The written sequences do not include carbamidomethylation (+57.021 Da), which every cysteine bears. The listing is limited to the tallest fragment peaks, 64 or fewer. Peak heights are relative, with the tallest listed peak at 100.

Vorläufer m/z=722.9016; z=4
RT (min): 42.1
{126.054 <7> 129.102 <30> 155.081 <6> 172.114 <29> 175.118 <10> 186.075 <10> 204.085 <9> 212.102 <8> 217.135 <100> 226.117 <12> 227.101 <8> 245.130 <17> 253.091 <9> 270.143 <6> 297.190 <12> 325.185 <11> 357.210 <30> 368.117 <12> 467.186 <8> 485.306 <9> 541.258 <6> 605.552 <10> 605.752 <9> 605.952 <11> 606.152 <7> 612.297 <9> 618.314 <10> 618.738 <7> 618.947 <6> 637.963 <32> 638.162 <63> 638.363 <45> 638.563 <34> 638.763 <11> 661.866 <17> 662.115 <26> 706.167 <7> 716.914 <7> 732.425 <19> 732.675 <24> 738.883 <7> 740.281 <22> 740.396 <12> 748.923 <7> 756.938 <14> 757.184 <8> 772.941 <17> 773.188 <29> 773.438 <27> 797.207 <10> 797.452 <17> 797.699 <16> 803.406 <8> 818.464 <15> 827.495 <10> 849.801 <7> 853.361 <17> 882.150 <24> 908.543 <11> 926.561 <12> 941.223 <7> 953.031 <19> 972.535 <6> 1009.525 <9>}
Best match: MIPGGLSEAKPATPEIQEIVDKVKPQL [fairly high, 90%]
Error: +1.5 ppm; Bonds covered: 8 of 26; Protein: Cystatin-A (CSTA, P01040); Residues: 1-27; Protein's organism: Homo sapiens
Matched peaks:
{126.054 <7>(unassigned) 129.102 <30>(unassigned) 155.081 <6>(unassigned) 172.114 <29>(unassigned) 175.118 <10>(unassigned) 186.075 <10>(unassigned) 204.085 <9>(unassigned) 212.102 <8>(int(PGG)) 217.135 <100>(a2) 226.117 <12>(unassigned) 227.101 <8>(unassigned) 245.130 <17>(b2) 253.091 <9>(unassigned) 270.143 <6>(int(PAT)) 297.190 <12>(int(AKP)) 325.185 <11>(int(IPGG)) 357.210 <30>(y3) 368.117 <12>(unassigned) 467.186 <8>(unassigned) 485.306 <9>(y4) 541.258 <6>(int(PGGLSE)) 605.552 <10>(unassigned) 605.752 <9>(unassigned) 605.952 <11>(unassigned) 606.152 <7>(unassigned) 612.297 <9>(unassigned) 618.314 <10>(unassigned) 618.738 <7>(unassigned) 618.947 <6>(unassigned) 637.963 <32>(unassigned) 638.162 <63>(unassigned) 638.363 <45>(unassigned) 638.563 <34>(unassigned) 638.763 <11>(unassigned) 661.866 <17>(y25⁴⁺) 662.115 <26>(y25⁴⁺ iso1) 706.167 <7>(unassigned) 716.914 <7>(unassigned) 732.425 <19>(unassigned) 732.675 <24>(unassigned) 738.883 <7>(unassigned) 740.281 <22>(unassigned) 740.396 <12>(unassigned) 748.923 <7>(unassigned) 756.938 <14>(unassigned) 757.184 <8>(unassigned) 772.941 <17>(unassigned) 773.188 <29>(unassigned) 773.438 <27>(unassigned) 797.207 <10>(unassigned) 797.452 <17>(unassigned) 797.699 <16>(unassigned) 803.406 <8>(unassigned) 818.464 <15>(y14²⁺) 827.495 <10>(y7) 849.801 <7>(y24³⁺) 853.361 <17>(unassigned) 882.150 <24>(y25³⁺) 908.543 <11>(y8-H2O) 926.561 <12>(y8) 941.223 <7>(unassigned) 953.031 <19>(y17²⁺) 972.535 <6>(unassigned) 1009.525 <9>(unassigned)}

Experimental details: The specimen is from Homo sapiens. Conditions of this sample: material: urine; clinical group: healthy; extract: endogenous peptide fraction (ultrafiltrate); fraction: fraction 7-9; method: LC-MS/MS, Q Exactive. Precursors were fragmented using HCD.